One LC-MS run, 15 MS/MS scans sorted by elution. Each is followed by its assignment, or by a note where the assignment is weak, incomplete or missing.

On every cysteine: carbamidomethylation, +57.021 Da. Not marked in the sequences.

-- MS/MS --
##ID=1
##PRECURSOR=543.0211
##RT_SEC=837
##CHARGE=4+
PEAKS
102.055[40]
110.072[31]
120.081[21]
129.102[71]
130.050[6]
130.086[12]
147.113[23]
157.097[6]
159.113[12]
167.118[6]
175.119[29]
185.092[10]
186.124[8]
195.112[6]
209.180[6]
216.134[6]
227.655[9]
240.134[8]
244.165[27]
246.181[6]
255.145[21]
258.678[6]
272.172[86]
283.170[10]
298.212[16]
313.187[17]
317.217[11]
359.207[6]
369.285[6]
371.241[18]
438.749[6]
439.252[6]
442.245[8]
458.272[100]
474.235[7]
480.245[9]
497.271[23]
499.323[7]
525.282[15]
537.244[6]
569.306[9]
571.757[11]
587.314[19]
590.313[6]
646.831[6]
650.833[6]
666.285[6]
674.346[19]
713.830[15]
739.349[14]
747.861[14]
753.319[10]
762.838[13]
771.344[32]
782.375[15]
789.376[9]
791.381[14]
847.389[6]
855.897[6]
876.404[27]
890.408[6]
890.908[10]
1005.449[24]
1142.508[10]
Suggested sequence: KKEIQN(deam)GNLHESDSESVPR at M+1 - 0.90
Intensity explained: 67%; Cleavages seen: 14 of 18; Neutral mass: 2168.055 Da (M+1 peak)
Peak labels: 102.055 = Imm-E | 110.072 = Imm-H | 129.102 = b2²⁺ | 175.119 = y1 | 186.124 = y3²⁺ | 255.145 = y2-NH3 | 272.172 = y2 | 371.241 = y3 | 458.272 = y4 | 499.323 = b4 | 569.306 = y5-H2O | 571.757 = y10²⁺ | 587.314 = y5 | 646.831 = b11²⁺ | 674.346 = y6 | 713.830 = y13²⁺ | 739.349 = b13-NH3²⁺ | 747.861 = b13²⁺ | 762.838 = y14-NH3²⁺ | 771.344 = y14²⁺ | 782.375 = b14-H2O²⁺ | 789.376 = y7 | 791.381 = b14²⁺ | 847.389 = b15-NH3²⁺ | 855.897 = b15²⁺ | 876.404 = y8 | 890.408 = b16-H2O²⁺ | 890.908 = b16-NH3²⁺ | 1005.449 = y9 | 1142.508 = y10

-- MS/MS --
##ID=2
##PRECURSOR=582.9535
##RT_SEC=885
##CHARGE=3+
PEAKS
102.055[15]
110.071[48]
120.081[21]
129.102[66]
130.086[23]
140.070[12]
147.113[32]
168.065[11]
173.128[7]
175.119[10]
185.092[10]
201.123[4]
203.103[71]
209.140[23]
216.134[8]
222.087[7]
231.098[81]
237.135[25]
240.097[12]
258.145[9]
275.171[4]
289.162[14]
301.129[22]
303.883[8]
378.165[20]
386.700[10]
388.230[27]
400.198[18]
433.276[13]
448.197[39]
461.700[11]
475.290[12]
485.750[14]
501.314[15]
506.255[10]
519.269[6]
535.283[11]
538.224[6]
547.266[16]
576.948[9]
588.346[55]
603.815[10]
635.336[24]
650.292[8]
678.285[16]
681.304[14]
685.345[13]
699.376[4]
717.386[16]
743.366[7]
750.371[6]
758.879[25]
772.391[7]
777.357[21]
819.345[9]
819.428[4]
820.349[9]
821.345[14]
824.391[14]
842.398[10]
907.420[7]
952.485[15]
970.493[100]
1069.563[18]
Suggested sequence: TEFYHVPTHSDASKK - 0.99
Intensity explained: 72%; Cleavages seen: 9 of 14; Neutral mass: 1745.839 Da
Peak labels: 102.055 = Imm-E | 110.071 = Imm-H | 120.081 = Imm-F | 129.102 = y1-H2O | 130.086 = y1-NH3 | 147.113 = y1 | 203.103 = a2 | 209.140 = int. HV-CO | 216.134 = int. SK | 231.098 = b2 | 237.135 = int. HV | 301.129 = int. YH | 378.165 = b3 | 386.700 = y7²⁺ | 400.198 = int. YHV | 433.276 = y4 | 448.197 = int. FYH | 485.750 = y9²⁺ | 506.255 = y13³⁺ | 535.283 = y10²⁺ | 538.224 = int. PTHSD | 547.266 = int. FYHV | 576.948 = p-H2O³⁺ | 603.815 = y11²⁺ | 635.336 = y6 | 650.292 = a5 | 678.285 = b5 | 685.345 = y12²⁺ | 750.371 = y13-NH3²⁺ | 758.879 = y13²⁺ | 772.391 = y7 | 777.357 = b6 | 952.485 = y9-H2O | 970.493 = y9 | 1069.563 = y10

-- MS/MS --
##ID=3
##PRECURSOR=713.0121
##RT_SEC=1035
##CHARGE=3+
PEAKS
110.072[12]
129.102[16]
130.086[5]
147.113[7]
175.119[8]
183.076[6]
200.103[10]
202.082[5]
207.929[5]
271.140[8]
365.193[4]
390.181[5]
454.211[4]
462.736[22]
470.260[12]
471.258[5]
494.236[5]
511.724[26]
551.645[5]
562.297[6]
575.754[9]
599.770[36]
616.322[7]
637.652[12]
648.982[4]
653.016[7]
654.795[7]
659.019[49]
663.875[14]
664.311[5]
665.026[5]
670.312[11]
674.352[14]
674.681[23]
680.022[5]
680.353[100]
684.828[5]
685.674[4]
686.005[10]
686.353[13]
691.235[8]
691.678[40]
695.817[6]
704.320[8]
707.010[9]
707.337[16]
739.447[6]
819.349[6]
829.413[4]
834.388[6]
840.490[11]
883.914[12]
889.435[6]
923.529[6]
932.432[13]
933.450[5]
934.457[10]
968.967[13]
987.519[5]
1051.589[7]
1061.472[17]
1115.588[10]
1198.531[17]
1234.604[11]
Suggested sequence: RRS(ph)LGEQDQM(ox)TLRPPEK - 0.95
Intensity explained: 42%; Cleavages seen: 9 of 16; Neutral mass: 2136.014 Da
Peak labels: 129.102 = y1-H2O | 130.086 = y1-NH3 | 147.113 = y1 | 390.181 = b6²⁺ | 454.211 = b7²⁺ | 462.736 = b8-H3PO4²⁺ | 470.260 = y4 | 511.724 = b8²⁺ | 575.754 = b9²⁺ | 680.353 = p-H3PO4³⁺ | 691.678 = p-CH4SO³⁺ | 707.010 = p-H2O³⁺ | 707.337 = p-NH3³⁺ | 739.447 = y6 | 829.413 = y14²⁺ | 834.388 = b13²⁺ | 840.490 = y7 | 923.529 = y8-CH4SO | 1051.589 = y9-CH4SO | 1115.588 = y9

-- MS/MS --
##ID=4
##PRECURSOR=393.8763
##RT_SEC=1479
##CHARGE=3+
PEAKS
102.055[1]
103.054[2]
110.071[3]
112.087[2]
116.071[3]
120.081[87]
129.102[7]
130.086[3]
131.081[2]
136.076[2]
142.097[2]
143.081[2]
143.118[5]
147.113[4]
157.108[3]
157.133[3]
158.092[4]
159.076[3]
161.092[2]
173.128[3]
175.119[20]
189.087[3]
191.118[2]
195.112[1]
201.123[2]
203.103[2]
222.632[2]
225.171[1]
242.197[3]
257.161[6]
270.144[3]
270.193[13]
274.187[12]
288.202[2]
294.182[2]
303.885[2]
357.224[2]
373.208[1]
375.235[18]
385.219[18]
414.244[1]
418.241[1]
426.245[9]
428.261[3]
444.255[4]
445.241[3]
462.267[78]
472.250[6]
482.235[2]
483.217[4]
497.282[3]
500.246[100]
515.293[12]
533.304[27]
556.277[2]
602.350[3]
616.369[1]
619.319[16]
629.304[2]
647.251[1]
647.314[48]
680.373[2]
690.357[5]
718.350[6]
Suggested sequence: RLN(deam)DFASTVR - 0.99
Intensity explained: 87%; Cleavages seen: 8 of 9; Neutral mass: 1178.607 Da
Peak labels: 112.087 = Imm-R-NH3 | 120.081 = Imm-F | 131.081 = int. AS-CO | 157.108 = y1-H2O | 158.092 = y1-NH3 | 159.076 = int. AS | 161.092 = int. ST-CO | 173.128 = int. TV-CO | 175.119 = y1 | 189.087 = int. ST | 201.123 = int. TV | 222.632 = y4-H2O²⁺ | 242.197 = a2 | 257.161 = y2-NH3 | 270.193 = b2 | 274.187 = y2 | 357.224 = a3 | 375.235 = y3 | 385.219 = b3 | 444.255 = y4-H2O | 445.241 = y4-NH3 | 462.267 = y4 | 472.250 = a4 | 482.235 = b4-H2O | 483.217 = b4-NH3 | 500.246 = b4 | 515.293 = y5-H2O | 533.304 = y5 | 619.319 = a5 | 629.304 = b5-H2O | 647.314 = b5 | 680.373 = y6 | 690.357 = a6 | 718.350 = b6

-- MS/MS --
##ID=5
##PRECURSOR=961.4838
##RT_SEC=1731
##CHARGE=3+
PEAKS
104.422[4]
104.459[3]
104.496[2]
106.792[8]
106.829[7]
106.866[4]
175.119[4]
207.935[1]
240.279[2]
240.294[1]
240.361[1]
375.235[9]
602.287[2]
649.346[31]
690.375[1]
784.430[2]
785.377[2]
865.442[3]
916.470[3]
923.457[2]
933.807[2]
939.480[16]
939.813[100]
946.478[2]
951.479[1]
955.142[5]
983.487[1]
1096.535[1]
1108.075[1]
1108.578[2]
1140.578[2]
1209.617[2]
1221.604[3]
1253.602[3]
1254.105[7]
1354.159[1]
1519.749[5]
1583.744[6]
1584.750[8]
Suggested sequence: ASEASRPIM(ox)AQNPVDAPGRPEVTDVTR at M+2 - 0.55
Neutral mass: 2881.430 Da (M+2 peak)
Peak labels: 175.119 = y1 | 375.235 = y3 | 602.287 = b6 | 649.346 = y12²⁺ | 690.375 = y6 | 916.470 = y8 | 939.480 = p-CH4SO³⁺ | 939.813 = p-CH4SO³⁺ iso1 | 955.142 = p-NH3³⁺ | 1209.617 = y11-NH3 | 1253.602 = b24²⁺ | 1254.105 = b24²⁺ iso1 | 1519.749 = b15-CH4SO | 1583.744 = b15 | 1584.750 = b15 iso1

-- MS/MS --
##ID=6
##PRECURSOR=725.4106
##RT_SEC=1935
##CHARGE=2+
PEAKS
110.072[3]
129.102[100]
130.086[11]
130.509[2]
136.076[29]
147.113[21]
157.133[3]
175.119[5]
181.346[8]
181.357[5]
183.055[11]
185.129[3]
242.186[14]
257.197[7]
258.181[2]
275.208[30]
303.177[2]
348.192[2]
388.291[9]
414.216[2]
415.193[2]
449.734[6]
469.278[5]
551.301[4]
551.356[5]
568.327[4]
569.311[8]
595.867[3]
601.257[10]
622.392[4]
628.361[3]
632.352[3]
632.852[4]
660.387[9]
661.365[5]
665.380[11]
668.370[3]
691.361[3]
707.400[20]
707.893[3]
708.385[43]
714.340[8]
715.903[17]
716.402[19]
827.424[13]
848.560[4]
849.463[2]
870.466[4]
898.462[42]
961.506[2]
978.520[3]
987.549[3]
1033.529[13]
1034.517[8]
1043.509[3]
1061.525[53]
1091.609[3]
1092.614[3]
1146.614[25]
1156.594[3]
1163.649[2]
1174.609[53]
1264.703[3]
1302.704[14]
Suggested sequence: EERADLIAYLKK at M+1 - 0.99
Intensity explained: 75%; Cleavages seen: 10 of 11; Neutral mass: 1448.807 Da (M+1 peak)
Peak labels: 129.102 = y1-H2O | 130.086 = y1-NH3 | 136.076 = Imm-Y | 147.113 = y1 | 157.133 = int. IA-CO | 185.129 = int. IA | 242.186 = int. LK | 257.197 = y2-H2O | 258.181 = y2-NH3 | 275.208 = y2 | 348.192 = int. IAY | 388.291 = y3 | 414.216 = b7²⁺ | 415.193 = b3 | 449.734 = b8²⁺ | 551.356 = y4 | 595.867 = y10²⁺ | 601.257 = b5 | 622.392 = y5 | 660.387 = y11²⁺ | 714.340 = b6 | 715.903 = p-H2O²⁺ | 716.402 = p-NH3²⁺ | 827.424 = b7 | 848.560 = y7 | 870.466 = a8 | 898.462 = b8 | 1033.529 = a9 | 1043.509 = b9-H2O | 1061.525 = b9 | 1146.614 = a10 | 1156.594 = b10-H2O | 1174.609 = b10 | 1302.704 = b11

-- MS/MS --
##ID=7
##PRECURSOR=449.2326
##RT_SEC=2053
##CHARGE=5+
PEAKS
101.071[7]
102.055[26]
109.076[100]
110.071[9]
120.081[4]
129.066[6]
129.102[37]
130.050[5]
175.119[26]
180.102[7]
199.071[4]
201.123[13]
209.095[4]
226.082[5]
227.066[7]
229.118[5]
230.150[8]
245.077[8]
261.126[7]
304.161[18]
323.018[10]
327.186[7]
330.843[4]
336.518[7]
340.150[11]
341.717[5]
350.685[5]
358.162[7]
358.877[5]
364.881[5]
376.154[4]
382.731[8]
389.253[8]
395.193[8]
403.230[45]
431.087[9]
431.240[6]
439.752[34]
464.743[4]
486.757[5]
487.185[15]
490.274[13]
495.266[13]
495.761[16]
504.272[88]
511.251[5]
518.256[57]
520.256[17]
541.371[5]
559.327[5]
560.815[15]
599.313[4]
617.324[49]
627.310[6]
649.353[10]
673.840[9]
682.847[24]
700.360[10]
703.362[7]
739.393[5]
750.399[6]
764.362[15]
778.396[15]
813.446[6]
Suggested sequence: TKHRLQNEIEDLM(ox)VDVER at M+1 - 0.99
Intensity explained: 62%; Cleavages seen: 12 of 17; Neutral mass: 2241.127 Da (M+1 peak)
Peak labels: 101.071 = Imm-Q | 102.055 = Imm-E | 110.071 = Imm-H | 175.119 = y1 | 201.123 = int. DL-CO | 227.066 = int. ED-H2O | 229.118 = int. DL | 230.150 = b2 | 245.077 = int. ED | 261.126 = int. LM(ox) | 304.161 = y2 | 336.518 = b8³⁺ | 340.150 = int. IED-H2O | 358.162 = int. IED | 376.154 = int. DLM(ox) | 382.731 = b6²⁺ | 403.230 = y3 | 431.240 = b7-NH3²⁺ | 439.752 = b7²⁺ | 495.266 = b8-H2O²⁺ | 495.761 = b8-NH3²⁺ | 504.272 = b8²⁺ | 518.256 = y4 | 560.815 = b9²⁺ | 599.313 = y5-H2O | 617.324 = y5 | 673.840 = b11-H2O²⁺ | 682.847 = b11²⁺ | 700.360 = y6-CH4SO | 739.393 = b12²⁺ | 764.362 = y6 | 813.446 = y7-CH4SO

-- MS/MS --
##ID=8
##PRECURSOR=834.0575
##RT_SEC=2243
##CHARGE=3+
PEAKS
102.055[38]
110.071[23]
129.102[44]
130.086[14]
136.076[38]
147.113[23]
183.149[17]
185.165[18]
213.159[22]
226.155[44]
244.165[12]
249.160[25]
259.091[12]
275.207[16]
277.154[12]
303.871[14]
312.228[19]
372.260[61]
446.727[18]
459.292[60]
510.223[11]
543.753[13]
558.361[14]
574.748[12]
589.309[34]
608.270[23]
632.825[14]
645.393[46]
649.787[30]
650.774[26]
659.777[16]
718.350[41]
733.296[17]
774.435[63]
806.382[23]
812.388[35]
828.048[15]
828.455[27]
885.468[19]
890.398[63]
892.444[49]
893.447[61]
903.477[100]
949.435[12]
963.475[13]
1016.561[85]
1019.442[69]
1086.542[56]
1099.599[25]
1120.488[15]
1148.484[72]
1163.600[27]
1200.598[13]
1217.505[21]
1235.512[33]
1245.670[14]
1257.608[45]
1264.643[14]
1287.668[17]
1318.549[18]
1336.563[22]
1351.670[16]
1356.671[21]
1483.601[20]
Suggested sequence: DRFGLEGDEESTM(ox)LEESVSPKK at M+1 - 0.99
Intensity explained: 65%; Cleavages seen: 16 of 21; Neutral mass: 2499.151 Da (M+1 peak)
Peak labels: 102.055 = Imm-E | 129.102 = y1-H2O | 130.086 = y1-NH3 | 147.113 = y1 | 226.155 = int. PK | 259.091 = int. EE | 275.207 = y2 | 372.260 = y3 | 459.292 = y4 | 510.223 = b9²⁺ | 558.361 = y5 | 574.748 = b10²⁺ | 589.309 = b5 | 632.825 = y11²⁺ | 645.393 = y6 | 659.777 = b12-H2O²⁺ | 718.350 = b6 | 733.296 = b13-H2O²⁺ | 774.435 = y7 | 812.388 = p-CH4SO³⁺ | 828.048 = p-NH3³⁺ | 885.468 = y8-H2O | 890.398 = b8 | 903.477 = y8 | 1016.561 = y9 | 1019.442 = b9 | 1099.599 = y10-CH4SO | 1120.488 = a10 | 1148.484 = b10 | 1163.600 = y10 | 1217.505 = b11-H2O | 1235.512 = b11 | 1264.643 = y11 | 1318.549 = b12-H2O | 1336.563 = b12 | 1351.670 = y12 | 1483.601 = b13

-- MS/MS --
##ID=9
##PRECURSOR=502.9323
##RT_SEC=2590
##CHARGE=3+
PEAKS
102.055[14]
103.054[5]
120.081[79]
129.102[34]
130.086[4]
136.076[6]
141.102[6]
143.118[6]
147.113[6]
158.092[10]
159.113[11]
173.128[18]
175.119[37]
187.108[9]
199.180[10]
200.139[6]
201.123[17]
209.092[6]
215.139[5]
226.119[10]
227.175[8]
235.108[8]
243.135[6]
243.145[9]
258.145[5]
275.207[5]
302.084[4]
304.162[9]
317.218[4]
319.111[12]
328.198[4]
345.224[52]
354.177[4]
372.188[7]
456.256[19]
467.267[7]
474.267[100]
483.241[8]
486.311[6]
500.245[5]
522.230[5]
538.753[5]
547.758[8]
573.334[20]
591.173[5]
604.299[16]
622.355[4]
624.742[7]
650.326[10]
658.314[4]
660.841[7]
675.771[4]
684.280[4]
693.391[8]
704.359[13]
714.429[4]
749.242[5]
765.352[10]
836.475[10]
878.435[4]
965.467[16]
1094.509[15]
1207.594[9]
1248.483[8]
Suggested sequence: VSILESLDKW(diox)ER - 0.90
Intensity explained: 28%; Cleavages seen: 11 of 11; Neutral mass: 1505.775 Da
Peak labels: 102.055 = Imm-E | 158.092 = y1-NH3 | 159.113 = a2 | 175.119 = y1 | 187.108 = b2 | 304.162 = y2 | 483.241 = y7²⁺ | 522.230 = y3 | 538.753 = y8-H2O²⁺ | 547.758 = y8²⁺ | 604.299 = y9²⁺ | 650.326 = y4 | 660.841 = y10²⁺ | 704.359 = y11²⁺ | 765.352 = y5 | 878.435 = y6 | 965.467 = y7 | 1094.509 = y8 | 1207.594 = y9

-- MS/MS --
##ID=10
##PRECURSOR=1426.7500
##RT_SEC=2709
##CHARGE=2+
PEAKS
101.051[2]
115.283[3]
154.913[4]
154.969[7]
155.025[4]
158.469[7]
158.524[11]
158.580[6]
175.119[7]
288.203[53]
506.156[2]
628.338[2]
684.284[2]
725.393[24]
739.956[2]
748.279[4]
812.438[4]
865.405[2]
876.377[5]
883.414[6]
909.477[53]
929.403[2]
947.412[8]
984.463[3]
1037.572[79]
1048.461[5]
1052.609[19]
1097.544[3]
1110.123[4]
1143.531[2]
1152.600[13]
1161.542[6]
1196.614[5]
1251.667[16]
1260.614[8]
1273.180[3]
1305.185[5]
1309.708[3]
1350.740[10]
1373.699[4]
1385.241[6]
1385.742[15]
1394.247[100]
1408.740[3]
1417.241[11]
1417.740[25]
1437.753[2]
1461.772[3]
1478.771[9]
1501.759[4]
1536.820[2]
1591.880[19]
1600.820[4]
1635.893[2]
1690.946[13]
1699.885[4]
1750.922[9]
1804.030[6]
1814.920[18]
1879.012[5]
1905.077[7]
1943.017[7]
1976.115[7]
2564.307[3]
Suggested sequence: IENM(ox)EDKATLVLQVVDKPSPPQDLR at M+1 - 0.99
Intensity explained: 87%; Cleavages seen: 18 of 24; Neutral mass: 2851.485 Da (M+1 peak)
Peak labels: 175.119 = y1 | 288.203 = y2 | 506.156 = int. NM(ox)ED | 628.338 = y5 | 684.284 = b6-CH4SO | 725.393 = y6 | 748.279 = b6 | 876.377 = b7 | 883.414 = b8-CH4SO | 909.477 = y8 | 929.403 = b8-H2O | 947.412 = b8 | 984.463 = b9-CH4SO | 1037.572 = y9 | 1048.461 = b9 | 1052.609 = y19²⁺ | 1097.544 = b10-CH4SO | 1110.123 = y20²⁺ | 1143.531 = b10-H2O | 1152.600 = y10 | 1161.542 = b10 | 1196.614 = b11-CH4SO | 1251.667 = y11 | 1260.614 = b11 | 1273.180 = y23-CH4SO²⁺ | 1305.185 = y23²⁺ | 1350.740 = y12 | 1373.699 = b12 | 1394.247 = p-CH4SO²⁺ | 1417.241 = p-H2O²⁺ | 1417.740 = p-NH3²⁺ | 1437.753 = b13-CH4SO | 1461.772 = y13-NH3 | 1501.759 = b13 | 1536.820 = b14-CH4SO | 1591.880 = y14 | 1600.820 = b14 | 1635.893 = b15-CH4SO | 1690.946 = y15 | 1699.885 = b15 | 1750.922 = b16-CH4SO | 1804.030 = y16 | 1814.920 = b16 | 1879.012 = b17-CH4SO | 1905.077 = y17 | 1943.017 = b17 | 1976.115 = y18 | 2564.307 = b23

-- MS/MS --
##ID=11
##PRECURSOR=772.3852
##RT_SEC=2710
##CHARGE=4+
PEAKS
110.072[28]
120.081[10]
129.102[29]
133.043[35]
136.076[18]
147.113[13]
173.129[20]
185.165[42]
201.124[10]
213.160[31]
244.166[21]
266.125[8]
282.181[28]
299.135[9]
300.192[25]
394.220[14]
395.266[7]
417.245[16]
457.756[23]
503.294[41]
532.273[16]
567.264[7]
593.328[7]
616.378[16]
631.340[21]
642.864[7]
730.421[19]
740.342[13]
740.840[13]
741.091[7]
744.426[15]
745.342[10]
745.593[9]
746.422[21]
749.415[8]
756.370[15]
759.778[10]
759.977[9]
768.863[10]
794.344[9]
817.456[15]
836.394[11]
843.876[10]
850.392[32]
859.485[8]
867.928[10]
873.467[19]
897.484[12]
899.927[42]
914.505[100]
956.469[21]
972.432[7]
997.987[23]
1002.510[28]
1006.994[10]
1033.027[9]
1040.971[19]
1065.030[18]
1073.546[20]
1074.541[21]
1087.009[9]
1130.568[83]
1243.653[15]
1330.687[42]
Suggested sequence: KAGHPFM(ox)W(ox)NQHLGYVLTCPSNLGTGLR - 0.30
Neutral mass: 3085.512 Da
Peak labels: 110.072 = Imm-H | 120.081 = b3-H2O²⁺ | 133.043 = Imm-C(cam) | 136.076 = Imm-Y | 266.125 = int. AGH | 299.135 = int. PSN | 394.220 = b4 | 457.756 = y9²⁺ | 503.294 = y5 | 567.264 = b14³⁺ | 616.378 = y6 | 730.421 = y7 | 768.863 = b13²⁺ | 817.456 = y8 | 850.392 = b14²⁺ | 897.484 = y9-NH3 | 899.927 = b15²⁺ | 914.505 = y9 | 956.469 = b16²⁺ | 997.987 = b17-H2O²⁺ | 1006.994 = b17²⁺ | 1074.541 = y10 | 1087.009 = b18²⁺

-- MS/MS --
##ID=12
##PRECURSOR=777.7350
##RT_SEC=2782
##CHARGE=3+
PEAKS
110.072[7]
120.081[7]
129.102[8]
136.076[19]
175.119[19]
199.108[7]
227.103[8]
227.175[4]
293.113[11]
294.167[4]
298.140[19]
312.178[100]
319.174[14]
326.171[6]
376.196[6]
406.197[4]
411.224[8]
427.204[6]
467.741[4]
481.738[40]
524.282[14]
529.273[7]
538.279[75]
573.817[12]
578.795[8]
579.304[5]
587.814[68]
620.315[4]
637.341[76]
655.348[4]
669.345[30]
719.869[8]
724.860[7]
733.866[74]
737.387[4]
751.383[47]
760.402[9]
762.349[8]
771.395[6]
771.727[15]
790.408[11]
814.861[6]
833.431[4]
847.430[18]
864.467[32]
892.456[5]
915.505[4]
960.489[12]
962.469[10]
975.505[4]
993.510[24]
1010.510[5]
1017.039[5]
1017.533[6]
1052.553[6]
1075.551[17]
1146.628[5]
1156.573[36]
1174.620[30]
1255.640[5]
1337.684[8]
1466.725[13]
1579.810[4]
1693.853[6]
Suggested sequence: none found
Neutral mass: 2330.183 Da

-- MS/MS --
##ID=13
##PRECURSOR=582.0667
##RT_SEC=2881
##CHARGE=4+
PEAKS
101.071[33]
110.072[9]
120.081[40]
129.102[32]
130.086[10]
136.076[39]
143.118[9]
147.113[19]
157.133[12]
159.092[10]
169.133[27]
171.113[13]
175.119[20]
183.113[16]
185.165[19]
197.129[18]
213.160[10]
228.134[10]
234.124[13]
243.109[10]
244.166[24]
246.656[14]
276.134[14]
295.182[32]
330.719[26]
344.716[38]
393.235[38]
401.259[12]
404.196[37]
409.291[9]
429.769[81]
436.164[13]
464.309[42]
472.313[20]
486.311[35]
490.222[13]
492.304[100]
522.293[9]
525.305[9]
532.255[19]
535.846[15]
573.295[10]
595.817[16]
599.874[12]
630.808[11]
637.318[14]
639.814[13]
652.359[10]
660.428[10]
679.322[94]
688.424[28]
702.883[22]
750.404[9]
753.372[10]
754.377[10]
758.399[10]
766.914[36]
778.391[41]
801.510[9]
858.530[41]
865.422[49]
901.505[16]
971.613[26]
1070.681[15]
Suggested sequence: RVHVPVLGLVQNM(ox)SVFQCPK at M+1 - 0.99
Intensity explained: 75%; Cleavages seen: 16 of 19; Neutral mass: 2324.238 Da (M+1 peak)
Peak labels: 101.071 = Imm-Q | 110.072 = Imm-H | 120.081 = b2-NH3²⁺ | 129.102 = y1-H2O | 130.086 = y1-NH3 | 143.118 = int. LG-CO | 147.113 = y1 | 169.133 = int. VP-CO | 171.113 = int. LG | 185.165 = int. VL-CO | 197.129 = int. VP | 213.160 = int. VL | 228.134 = int. VQ | 243.109 = int. QN | 244.166 = y2 | 246.656 = b4²⁺ | 276.134 = int. FQ | 295.182 = b5²⁺ | 344.716 = b6²⁺ | 393.235 = b3 | 401.259 = b7²⁺ | 404.196 = y3 | 429.769 = b8²⁺ | 436.164 = int. FQC | 464.309 = a4 | 486.311 = b9²⁺ | 492.304 = b4 | 532.255 = y4 | 535.846 = b10²⁺ | 599.874 = b11²⁺ | 660.428 = a6 | 679.322 = y5 | 688.424 = b6 | 753.372 = y13-H2O²⁺ | 778.391 = y6 | 801.510 = b7 | 858.530 = b8 | 865.422 = y7 | 971.613 = b9 | 1070.681 = b10

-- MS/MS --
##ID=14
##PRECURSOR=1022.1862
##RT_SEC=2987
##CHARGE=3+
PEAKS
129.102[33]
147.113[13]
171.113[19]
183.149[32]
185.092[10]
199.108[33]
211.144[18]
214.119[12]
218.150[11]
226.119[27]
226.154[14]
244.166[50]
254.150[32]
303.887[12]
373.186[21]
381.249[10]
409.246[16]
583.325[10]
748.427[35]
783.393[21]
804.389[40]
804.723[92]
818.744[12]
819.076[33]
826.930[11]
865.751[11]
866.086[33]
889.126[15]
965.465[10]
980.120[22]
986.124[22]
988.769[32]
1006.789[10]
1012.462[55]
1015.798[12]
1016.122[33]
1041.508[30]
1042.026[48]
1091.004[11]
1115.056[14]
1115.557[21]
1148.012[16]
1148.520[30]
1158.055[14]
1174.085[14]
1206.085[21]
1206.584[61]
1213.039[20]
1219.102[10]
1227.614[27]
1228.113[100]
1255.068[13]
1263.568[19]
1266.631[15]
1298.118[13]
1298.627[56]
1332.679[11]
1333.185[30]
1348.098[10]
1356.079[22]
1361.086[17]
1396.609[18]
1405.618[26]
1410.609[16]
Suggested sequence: AEPTPLPQFPFADTPDTYKSEAGVEVKK at M+2 - 0.60
Neutral mass: 3063.537 Da (M+2 peak)
Peak labels: 129.102 = y1-H2O | 147.113 = y1 | 1115.056 = y20²⁺ | 1115.557 = y20²⁺ iso1 | 1158.055 = b21-H2O²⁺ | 1219.102 = y22-NH3²⁺ | 1227.614 = y22²⁺ | 1228.113 = y22²⁺ iso1 | 1332.679 = y24²⁺ | 1333.185 = y24²⁺ iso1

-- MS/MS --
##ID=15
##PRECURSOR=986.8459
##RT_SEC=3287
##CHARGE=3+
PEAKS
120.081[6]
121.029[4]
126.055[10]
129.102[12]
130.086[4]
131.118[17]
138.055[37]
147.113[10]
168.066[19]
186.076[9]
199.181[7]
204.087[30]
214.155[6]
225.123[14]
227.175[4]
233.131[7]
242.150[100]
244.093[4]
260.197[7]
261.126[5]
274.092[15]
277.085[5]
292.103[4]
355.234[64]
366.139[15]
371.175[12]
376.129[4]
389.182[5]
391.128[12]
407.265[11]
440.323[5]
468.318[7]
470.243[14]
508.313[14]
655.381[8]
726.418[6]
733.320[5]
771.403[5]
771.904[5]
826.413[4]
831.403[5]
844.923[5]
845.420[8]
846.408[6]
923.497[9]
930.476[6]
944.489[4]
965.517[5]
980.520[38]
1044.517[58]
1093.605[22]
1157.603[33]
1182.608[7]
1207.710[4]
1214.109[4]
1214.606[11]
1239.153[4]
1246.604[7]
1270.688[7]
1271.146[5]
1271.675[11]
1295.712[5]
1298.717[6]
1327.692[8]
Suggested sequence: IQLINNM(ox)LDKVNEM(diox)IIGGGMAFTFLK - 0.25; alternatively IQLINNM(ox)LDKVNEMIIGGGM(diox)AFTFLK - 0.15
Neutral mass: 2957.516 Da
Peak labels under the best match: 120.081 = Imm-F | 129.102 = y1-H2O | 130.086 = y1-NH3 | 147.113 = y1 | 214.155 = a2 | 225.123 = b2-NH3 | 242.150 = b2 | 260.197 = y2 | 355.234 = b3 | 376.129 = int. NNM(ox) | 407.265 = y3 | 440.323 = a4 | 468.318 = b4 | 508.313 = y4 | 655.381 = y5 | 726.418 = y6 | 771.403 = b13²⁺ | 771.904 = b13²⁺ iso1 | 826.413 = b7-NH3 | 944.489 = y17²⁺ | 1182.608 = b10-NH3 | 1298.717 = b11

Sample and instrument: Species: Homo sapiens. Proteins were digested with trypsin. Instrument used: Q Exactive. Fragmentation used: HCD.